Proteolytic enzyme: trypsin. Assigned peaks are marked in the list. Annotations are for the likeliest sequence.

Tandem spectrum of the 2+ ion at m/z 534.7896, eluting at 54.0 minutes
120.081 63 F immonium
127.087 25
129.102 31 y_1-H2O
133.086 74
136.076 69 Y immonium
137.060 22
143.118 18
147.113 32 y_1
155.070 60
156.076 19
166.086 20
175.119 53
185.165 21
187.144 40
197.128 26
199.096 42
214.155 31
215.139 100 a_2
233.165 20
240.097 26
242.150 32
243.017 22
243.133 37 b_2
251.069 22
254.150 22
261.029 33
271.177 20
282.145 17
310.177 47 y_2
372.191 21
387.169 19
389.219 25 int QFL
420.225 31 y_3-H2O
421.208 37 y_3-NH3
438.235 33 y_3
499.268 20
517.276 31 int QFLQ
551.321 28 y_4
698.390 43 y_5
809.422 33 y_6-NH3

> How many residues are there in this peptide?
It contains 8 residues.

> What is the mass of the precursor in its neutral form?
The expression (m/z − 1.00728) × 2 evaluates to 1067.565 Da.

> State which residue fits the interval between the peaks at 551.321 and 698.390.
The interval measures 147.069 and matches phenylalanine (F), residue mass 147.068.

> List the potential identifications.
LEQFLQYK
Confidence: secure, 99%

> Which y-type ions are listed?
y1, y2, y3, y4 and y5.

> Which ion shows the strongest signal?
That's a_2 at m/z 215.139, in other words the first 2 residues (LE), charge 1+, minus CO.

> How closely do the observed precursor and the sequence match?
The expected m/z is 534.7898, making the error -0.5 ppm.

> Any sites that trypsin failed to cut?
No site was missed.